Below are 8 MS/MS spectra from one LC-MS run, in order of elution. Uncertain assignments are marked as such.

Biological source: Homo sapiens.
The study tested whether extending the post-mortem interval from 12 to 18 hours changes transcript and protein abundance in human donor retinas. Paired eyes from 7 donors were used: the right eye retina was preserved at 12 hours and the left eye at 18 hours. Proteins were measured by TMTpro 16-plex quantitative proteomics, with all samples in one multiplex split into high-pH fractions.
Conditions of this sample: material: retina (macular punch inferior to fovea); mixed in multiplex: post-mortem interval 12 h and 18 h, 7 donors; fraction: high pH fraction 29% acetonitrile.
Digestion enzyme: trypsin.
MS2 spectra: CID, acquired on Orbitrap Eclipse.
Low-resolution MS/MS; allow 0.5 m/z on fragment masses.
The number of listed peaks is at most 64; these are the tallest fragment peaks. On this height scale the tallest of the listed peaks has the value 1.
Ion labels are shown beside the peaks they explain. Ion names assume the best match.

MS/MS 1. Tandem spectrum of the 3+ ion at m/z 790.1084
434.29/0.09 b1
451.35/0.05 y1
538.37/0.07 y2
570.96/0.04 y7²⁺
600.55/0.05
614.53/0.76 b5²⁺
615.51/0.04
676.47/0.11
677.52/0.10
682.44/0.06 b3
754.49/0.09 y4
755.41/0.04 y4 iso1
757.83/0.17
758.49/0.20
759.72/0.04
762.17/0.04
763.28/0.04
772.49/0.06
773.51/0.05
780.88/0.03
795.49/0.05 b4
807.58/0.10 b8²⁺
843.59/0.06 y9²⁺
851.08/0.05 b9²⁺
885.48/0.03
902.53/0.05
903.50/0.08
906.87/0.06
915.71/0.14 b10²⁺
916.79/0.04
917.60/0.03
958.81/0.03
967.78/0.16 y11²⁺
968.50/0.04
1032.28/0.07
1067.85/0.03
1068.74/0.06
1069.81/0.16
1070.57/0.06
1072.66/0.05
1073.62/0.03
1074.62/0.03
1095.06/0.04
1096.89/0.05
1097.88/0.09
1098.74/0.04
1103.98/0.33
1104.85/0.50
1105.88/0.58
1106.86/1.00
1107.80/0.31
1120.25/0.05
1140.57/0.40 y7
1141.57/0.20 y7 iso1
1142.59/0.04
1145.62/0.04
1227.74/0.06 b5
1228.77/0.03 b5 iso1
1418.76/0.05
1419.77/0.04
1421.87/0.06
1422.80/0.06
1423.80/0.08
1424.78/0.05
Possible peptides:
1. [TMTpro]-ETFLK[TMTpro]PC[Carbamidomethyl]ESESK[TMTpro] at M+1, probability 0.99
Monoisotopic mass: 2366.2973 Da; Bonds covered: 8 of 11; Protein match: Formin-1 (FMN1, Q68DA7)

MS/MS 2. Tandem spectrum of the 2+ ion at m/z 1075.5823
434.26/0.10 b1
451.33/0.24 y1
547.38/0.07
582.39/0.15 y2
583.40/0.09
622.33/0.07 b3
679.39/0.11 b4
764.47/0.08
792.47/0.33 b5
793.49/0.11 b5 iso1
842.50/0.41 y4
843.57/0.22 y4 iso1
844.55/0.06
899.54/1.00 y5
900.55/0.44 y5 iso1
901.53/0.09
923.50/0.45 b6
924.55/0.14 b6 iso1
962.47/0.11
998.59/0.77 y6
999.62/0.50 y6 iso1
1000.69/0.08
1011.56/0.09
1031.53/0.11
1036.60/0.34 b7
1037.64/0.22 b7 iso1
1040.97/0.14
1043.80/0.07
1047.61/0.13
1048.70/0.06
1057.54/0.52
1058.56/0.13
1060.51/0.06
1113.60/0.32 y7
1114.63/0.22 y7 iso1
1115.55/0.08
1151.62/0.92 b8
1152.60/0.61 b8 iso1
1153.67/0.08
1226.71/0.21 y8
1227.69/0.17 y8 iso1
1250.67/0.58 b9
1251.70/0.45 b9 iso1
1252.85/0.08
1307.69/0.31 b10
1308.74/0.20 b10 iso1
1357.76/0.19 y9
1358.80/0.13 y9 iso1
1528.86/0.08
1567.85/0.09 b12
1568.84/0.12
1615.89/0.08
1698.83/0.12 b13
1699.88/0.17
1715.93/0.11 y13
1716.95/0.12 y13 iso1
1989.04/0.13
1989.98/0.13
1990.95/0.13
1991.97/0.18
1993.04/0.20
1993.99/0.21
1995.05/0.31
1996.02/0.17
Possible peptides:
1. [TMTpro]-ETSGLMLDVGPYMK[TMTpro] at M+1, probability 0.99
Monoisotopic mass: 2148.1456 Da; Bonds covered: 11 of 13; Protein match: Phospholysine phosphohistidine inorganic pyrophosphate phosphatase (LHPP, Q9H008)

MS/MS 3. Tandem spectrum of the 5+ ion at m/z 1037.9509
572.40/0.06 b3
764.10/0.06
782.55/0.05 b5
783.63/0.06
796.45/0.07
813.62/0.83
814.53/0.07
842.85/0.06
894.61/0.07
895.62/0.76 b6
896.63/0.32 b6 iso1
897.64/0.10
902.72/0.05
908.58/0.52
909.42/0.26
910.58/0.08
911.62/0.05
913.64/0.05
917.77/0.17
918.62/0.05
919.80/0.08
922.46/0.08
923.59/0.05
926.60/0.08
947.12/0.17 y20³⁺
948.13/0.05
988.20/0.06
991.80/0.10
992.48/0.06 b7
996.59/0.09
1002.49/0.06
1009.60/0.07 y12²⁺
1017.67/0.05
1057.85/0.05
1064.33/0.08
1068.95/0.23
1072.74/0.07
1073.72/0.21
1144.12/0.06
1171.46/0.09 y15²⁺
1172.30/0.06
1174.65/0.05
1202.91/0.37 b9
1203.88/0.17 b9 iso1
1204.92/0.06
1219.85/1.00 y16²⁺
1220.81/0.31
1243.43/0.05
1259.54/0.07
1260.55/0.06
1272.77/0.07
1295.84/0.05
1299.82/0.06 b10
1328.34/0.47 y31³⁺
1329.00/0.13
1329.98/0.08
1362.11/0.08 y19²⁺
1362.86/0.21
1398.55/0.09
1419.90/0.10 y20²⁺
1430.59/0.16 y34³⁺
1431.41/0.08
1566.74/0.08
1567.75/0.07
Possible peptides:
1. [TMTpro]-APVPLLPPLPPPPPEPESSEDPTSPPEPQDLSSSVC[Carbamidomethyl]K[TMTpro]EEK[TMTpro] at M+2, probability 0.90
Monoisotopic mass: 5182.7093 Da; Bonds covered: 11 of 39; Protein match: Methyl-CpG-binding protein 2 (MECP2, P51608)

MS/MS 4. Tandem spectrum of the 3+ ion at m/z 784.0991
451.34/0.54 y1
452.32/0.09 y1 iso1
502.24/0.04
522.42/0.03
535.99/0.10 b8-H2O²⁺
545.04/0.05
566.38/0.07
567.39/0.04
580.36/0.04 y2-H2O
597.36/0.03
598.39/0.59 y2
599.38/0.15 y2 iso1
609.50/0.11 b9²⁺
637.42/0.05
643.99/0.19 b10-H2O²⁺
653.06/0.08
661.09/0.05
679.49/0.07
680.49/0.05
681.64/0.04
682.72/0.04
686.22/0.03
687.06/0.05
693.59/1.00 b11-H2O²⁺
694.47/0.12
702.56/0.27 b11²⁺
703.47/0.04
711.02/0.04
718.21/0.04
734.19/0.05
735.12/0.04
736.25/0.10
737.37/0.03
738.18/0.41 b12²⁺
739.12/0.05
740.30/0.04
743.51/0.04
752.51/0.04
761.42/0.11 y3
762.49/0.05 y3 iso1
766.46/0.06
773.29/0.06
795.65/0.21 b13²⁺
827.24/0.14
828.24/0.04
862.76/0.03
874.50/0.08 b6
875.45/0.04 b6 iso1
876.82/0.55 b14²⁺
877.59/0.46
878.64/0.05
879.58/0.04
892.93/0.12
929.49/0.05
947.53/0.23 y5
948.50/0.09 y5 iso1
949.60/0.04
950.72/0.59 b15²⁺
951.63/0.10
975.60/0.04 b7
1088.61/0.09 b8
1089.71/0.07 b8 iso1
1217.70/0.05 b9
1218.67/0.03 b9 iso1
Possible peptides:
1. [TMTpro]-GLGENVTIESVADYFK[TMTpro], probability 0.99
Monoisotopic mass: 2349.2713 Da; Bonds covered: 9 of 15; Protein match: RNA-binding protein FUS (FUS, P35637); Peptide ends: one end was not made by the enzyme

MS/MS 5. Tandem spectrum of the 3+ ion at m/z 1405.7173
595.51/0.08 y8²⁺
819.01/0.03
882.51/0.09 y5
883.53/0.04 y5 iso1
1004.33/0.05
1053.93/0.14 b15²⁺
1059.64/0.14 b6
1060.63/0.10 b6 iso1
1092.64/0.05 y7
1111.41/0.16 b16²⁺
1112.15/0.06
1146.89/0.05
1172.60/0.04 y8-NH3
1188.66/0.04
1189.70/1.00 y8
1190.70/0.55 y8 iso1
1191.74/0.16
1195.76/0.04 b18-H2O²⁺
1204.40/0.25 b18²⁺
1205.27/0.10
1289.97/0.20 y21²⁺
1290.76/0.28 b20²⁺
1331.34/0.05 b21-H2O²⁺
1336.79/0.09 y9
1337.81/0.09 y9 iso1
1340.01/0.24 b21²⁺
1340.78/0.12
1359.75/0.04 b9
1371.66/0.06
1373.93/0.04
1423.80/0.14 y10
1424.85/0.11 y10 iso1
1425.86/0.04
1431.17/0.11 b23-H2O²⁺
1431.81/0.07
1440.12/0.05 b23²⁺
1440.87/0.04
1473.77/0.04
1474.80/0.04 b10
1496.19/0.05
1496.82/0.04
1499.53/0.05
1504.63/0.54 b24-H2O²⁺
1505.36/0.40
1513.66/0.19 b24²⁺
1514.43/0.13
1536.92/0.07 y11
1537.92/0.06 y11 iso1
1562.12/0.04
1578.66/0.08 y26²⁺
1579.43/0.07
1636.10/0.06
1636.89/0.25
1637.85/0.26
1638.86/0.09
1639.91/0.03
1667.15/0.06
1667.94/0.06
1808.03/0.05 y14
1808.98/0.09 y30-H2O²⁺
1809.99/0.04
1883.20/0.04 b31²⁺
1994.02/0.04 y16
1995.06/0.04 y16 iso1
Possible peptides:
1. [TMTpro]-YLHLLDGNEN[Deamidated]YPC[Carbamidomethyl]LVDADGDVISFPPITNSEK[TMTpro], probability 0.60
2. [TMTpro]-YLHLLDGN[Deamidated]ENYPC[Carbamidomethyl]LVDADGDVISFPPITNSEK[TMTpro], probability 0.20
Protein match: Leucine-rich repeat-containing protein 47 (LRRC47, Q8N1G4)

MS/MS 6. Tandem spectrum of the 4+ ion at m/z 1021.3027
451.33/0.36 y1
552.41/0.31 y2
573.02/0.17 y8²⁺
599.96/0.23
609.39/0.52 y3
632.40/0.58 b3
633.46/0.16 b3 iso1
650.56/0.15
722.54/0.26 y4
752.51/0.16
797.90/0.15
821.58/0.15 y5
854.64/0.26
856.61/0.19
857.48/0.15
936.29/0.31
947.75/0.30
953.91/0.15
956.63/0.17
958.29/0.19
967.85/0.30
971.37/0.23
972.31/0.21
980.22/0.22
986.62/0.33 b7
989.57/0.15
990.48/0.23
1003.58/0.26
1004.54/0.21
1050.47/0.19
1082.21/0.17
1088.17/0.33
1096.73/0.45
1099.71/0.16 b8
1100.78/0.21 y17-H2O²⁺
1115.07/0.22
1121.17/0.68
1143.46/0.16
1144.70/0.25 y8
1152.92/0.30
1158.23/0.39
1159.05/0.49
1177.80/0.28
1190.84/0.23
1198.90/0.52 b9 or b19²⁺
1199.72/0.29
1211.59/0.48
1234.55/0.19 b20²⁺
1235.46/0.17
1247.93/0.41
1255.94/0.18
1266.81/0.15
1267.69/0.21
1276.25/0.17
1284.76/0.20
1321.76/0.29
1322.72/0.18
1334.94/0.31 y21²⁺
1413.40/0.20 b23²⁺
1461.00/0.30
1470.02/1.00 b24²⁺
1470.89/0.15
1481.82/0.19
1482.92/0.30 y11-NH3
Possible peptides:
1. [TMTpro]-DLVPTGVLVTN[Deamidated]GDYDQEQFADNQIPLLVIGTK[TMTpro], probability 0.75
2. [TMTpro]-DLVPTGVLVTNGDYDQEQFADN[Deamidated]QIPLLVIGTK[TMTpro], probability 0.05

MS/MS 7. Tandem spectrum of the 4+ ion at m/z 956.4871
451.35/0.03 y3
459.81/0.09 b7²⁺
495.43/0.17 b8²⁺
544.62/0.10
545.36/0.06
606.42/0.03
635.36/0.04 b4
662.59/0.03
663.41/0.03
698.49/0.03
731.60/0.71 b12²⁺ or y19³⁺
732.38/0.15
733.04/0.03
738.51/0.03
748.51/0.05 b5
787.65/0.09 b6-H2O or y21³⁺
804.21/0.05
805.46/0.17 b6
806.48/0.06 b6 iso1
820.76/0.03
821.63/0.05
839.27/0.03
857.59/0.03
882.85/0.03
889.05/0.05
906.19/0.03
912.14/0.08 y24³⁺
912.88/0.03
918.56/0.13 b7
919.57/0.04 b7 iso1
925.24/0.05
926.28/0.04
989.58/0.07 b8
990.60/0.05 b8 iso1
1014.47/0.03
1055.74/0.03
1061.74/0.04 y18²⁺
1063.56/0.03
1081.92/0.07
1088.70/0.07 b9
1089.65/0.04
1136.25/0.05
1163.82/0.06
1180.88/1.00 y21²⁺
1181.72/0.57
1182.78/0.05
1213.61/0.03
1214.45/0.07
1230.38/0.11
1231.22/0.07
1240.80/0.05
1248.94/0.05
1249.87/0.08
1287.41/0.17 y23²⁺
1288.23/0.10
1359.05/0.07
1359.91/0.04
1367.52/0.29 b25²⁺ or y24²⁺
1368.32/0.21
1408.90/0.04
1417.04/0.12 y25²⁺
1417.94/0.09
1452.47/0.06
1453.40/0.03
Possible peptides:
1. [TMTpro]-SAGDLGIAVC[Carbamidomethyl]NVPAASVEETADSTLC[Carbamidomethyl]HILN[Deamidated]LYR at M+1, probability 0.60
2. [TMTpro]-SAGDLGIAVC[Carbamidomethyl]NVPAASVEETADSTLC[Carbamidomethyl]HILNLYR at M+2, probability 0.30
The 1 Da shift has two readings: isotope or deamidation.
Protein match: C-terminal-binding protein 1 (CTBP1, Q13363)

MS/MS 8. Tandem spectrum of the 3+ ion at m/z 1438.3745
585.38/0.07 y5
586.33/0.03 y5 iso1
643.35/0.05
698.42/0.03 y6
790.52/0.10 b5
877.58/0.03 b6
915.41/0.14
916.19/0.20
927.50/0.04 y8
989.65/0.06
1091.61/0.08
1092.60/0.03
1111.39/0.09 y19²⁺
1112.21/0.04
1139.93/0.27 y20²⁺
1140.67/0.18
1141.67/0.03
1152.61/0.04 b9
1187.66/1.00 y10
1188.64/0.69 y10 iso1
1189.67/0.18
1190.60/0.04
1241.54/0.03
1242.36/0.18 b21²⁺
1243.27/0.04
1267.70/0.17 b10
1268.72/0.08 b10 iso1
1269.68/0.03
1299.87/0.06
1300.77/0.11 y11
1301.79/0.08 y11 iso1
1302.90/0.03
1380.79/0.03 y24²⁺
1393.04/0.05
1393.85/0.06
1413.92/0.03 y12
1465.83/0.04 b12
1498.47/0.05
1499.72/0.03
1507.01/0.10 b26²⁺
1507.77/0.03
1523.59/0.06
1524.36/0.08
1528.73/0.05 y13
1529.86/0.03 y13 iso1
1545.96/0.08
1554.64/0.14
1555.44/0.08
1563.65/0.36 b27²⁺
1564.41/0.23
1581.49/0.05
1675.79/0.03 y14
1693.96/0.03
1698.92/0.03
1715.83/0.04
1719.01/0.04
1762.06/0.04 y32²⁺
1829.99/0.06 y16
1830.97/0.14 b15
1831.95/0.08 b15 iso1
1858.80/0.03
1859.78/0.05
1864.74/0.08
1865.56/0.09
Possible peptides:
1. [TMTpro]-TLSAISSSTDPTSYDGFGPFM[Oxidation]PGFDIIPYNDLPALER at M+1, probability 0.98
Monoisotopic mass: 4311.0894 Da; Bonds covered: 18 of 36; Protein match: Ornithine aminotransferase, mitochondrial (OAT, P04181)